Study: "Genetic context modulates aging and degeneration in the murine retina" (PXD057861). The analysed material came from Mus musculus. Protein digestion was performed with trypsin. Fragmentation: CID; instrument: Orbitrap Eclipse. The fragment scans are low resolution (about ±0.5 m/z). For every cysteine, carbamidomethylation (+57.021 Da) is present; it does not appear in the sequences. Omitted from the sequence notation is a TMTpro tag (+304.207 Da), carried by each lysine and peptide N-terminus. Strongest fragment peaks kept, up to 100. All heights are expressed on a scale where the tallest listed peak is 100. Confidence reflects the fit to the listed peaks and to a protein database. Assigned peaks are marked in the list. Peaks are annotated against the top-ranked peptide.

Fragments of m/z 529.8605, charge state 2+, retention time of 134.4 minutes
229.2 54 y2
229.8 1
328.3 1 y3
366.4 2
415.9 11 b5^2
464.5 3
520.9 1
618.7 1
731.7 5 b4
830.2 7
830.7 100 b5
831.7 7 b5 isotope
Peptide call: TLVLVPL
ID confidence: high, 98%
Mods: only the fixed ones; Formula: C45[13C]7H92N8[15N]2O12; Calculated monoisotopic mass: 1057.7072 Da; Error: -0.7 ppm; Bond coverage: 2 of 6; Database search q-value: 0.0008; Cleavage: one end was not made by the enzyme